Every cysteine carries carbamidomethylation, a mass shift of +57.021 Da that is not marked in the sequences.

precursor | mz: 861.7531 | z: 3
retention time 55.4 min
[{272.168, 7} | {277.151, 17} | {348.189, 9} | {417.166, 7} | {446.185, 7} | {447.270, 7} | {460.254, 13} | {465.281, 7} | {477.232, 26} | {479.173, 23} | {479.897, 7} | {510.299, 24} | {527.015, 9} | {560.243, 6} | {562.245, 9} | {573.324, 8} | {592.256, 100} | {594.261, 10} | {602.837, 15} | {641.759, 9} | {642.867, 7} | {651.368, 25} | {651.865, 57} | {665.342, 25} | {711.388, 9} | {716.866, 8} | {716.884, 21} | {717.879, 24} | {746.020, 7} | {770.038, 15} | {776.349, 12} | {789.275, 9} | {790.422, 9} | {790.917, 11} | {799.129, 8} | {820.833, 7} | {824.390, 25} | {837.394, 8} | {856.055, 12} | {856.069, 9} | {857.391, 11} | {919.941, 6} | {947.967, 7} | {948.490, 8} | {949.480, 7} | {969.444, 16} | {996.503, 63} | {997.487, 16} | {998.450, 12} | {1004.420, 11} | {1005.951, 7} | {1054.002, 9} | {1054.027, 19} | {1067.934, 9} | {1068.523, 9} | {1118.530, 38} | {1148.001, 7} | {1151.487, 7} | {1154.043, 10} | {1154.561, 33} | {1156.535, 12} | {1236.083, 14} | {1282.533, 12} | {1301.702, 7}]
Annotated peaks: 272.168 is y2, 460.254 is y4, 573.324 is y5, 510.299 is y9++, 602.837 is y12++, 1301.702 is y13, 651.368 is y13++, 716.884 is y14++, 790.422 is y15++, 947.967 is y18++, 996.503 is y19++, 1054.027 is y20++, 1118.530 is y21++, 1154.043 is y22++, 277.151 is b2, 348.189 is b3, 477.232 is b4, 592.256 is b5, 776.349 is b7, 1004.420 is b9, 1151.487 is b10, 1282.533 is b11, 1005.951 is b19++, 1156.535 is b22++, 642.867 is y13-NH3++, 1054.002 is b20-NH3++, 856.069 is p-NH3+++, 447.270 is int. PLVH, 479.173 is int. YAED, 560.243 is int. PSNNF, 790.917 is y15++ isotope
Possible identities:
- IYAEDPSNNFMPGAGPLVHLSTPR 99%
Mods: none
Chemical formula: C115H175N31O35S
Monoisotopic mass: 2582.2588 Da
Error: -8.2 ppm
Bonds covered: 14 of 23
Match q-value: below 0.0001
Observed mass: 2582.237 Da
Stretches of unproven order: I1-Y2, G13-G15, P16-H19, S21-T22, P23-R24

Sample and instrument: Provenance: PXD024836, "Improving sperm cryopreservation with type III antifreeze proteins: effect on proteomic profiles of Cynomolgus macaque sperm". The sample: organism: Macaca fascicularis; material: sperm. Proteins were proteolysed with trypsin. Measurements were performed with timsTOF Pro as the instrument.